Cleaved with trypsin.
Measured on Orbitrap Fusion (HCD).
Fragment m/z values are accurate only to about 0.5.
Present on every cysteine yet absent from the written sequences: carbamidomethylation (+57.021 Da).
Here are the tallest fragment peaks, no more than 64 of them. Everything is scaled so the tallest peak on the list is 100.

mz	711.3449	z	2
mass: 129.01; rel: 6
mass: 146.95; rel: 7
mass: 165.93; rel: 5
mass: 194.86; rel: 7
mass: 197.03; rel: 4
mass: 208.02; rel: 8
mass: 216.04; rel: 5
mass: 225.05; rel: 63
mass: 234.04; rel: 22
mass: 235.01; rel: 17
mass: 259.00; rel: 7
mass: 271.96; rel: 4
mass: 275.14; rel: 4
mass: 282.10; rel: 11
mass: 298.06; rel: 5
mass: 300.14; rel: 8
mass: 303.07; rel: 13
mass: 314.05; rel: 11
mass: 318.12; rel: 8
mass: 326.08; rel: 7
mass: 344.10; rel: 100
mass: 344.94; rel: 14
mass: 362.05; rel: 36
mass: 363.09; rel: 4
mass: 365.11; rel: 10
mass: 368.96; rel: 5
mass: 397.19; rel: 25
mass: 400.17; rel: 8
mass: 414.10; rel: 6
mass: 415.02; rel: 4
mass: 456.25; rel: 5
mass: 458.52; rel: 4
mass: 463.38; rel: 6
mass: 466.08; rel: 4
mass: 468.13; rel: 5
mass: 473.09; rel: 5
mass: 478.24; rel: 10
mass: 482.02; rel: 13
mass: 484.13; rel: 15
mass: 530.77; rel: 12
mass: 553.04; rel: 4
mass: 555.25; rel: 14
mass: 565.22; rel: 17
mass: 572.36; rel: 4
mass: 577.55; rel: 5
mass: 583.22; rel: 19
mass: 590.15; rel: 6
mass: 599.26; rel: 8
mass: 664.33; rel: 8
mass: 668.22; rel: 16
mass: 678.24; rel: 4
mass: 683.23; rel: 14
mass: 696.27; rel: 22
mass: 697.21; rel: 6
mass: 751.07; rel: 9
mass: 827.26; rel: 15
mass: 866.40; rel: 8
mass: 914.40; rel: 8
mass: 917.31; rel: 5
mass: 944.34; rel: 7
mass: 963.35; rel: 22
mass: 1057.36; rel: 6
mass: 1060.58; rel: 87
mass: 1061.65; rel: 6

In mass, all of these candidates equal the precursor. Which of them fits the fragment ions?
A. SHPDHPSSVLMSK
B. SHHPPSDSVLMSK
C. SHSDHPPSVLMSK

The answer is B. How many b and y ions match? 13 for A, 18 for B and 12 for C.

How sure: 99%
Annotated peaks: 344.10 [b(3)-H2O]; 1060.58 [y(10)]; 225.05 [b(2)]; 362.05 [b(3)]; 234.04 [y(2)]; 963.35 [y(9)]; 668.22 [y(12)++]; 827.26 [b(8)-H2O]; 530.77 [y(10)++]; 478.24 [y(4)]; 365.11 [y(3)]; 664.33 [y(6)]; 866.40 [y(8)]; 208.02 [b(2)-NH3]; 599.26 [y(11)++]; 944.34 [b(9)]; 146.95 [y(1)]; 129.01 [y(1)-H2O]; 1057.36 [b(10)]; 1061.65 [y(10) isotope]; 216.04 [y(2)-H2O]; 197.03 [a(2)]; 363.09 [b(3) isotope]